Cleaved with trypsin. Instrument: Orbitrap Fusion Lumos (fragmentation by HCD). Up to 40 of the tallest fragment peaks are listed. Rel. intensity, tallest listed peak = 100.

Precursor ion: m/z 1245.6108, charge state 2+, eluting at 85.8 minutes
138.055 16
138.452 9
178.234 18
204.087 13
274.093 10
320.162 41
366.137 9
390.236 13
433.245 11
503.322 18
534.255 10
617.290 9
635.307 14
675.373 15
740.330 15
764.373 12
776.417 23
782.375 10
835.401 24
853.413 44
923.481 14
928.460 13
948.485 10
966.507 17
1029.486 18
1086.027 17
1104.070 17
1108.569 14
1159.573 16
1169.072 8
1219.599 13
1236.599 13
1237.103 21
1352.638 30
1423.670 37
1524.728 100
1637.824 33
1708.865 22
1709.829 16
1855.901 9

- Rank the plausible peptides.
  {"TAFISDFAITADENAFTGDIKDK": "99%"}

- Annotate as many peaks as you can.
  320.162 b3 | 390.236 y3 | 433.245 b4 | 503.322 y4 | 617.290 b6-H2O | 635.307 b6 | 675.373 y6 | 764.373 b7-H2O | 776.417 y7 | 782.375 b7 | 835.401 b8-H2O | 853.413 b8 | 923.481 y8 | 928.460 y17²⁺ | 948.485 b9-H2O | 966.507 b9 | 1029.486 y19²⁺ | 1086.027 y20²⁺ | 1108.569 y10 | 1159.573 y21²⁺ | 1219.599 y11-H2O | 1236.599 precursor-H2O²⁺ | 1237.103 precursor-NH3²⁺ | 1352.638 y12 | 1423.670 y13 | 1524.728 y14 | 1637.824 y15 | 1708.865 y16 | 1855.901 y17

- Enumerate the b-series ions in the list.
  b3, b4, b6, b7, b8 and b9.

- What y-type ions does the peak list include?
  y3, y4, y6, y7, y8, y10, y12, y13, y14, y15, y16, y17, y19, y20 and y21.

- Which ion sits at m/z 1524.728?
  You are looking at y14 at m/z 1524.728, which corresponds to the last 14 residues (TADENAFTGDIKDK), charge 1+.

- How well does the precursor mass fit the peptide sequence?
  The error is +4.4 ppm relative to the theoretical m/z of 1245.6054.